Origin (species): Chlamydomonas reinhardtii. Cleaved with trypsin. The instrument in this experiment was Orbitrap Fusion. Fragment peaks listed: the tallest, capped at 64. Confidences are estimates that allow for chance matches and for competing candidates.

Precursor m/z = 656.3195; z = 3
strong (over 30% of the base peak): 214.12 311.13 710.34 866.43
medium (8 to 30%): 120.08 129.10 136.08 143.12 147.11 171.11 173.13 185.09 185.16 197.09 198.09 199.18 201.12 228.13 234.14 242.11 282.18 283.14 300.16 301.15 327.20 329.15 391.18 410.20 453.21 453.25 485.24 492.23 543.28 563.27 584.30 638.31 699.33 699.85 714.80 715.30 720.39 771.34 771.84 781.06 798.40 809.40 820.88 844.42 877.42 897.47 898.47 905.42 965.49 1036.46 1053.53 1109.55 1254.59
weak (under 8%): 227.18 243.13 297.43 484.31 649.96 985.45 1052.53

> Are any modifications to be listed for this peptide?
No modification to report.

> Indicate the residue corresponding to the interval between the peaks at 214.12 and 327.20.
gap=113.08; residue=leucine or isoleucine (L/I); residue mass=113.08

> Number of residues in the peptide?
Number of residues: 17.

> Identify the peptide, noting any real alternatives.
VNIVINYDMPESDDKSK
Estimated probability: 99%
Next best: nothing close

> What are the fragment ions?
y1-18 129.10
Imm-Y 136.08
y1 147.11
b2-17 197.09
b2 214.12
y2 234.14
b3 327.20
y8^2 453.21
y12^2 714.80
y12^2 13C 715.30
y13^2 771.34
y13^2 13C 771.84
y14^2 820.88
y15^2 877.42
y8 905.42
y9 1036.46

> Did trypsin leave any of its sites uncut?
It contains 1, located after K15.

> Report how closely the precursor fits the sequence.
Calculation gives m/z 656.3191, hence an error of +0.7 ppm.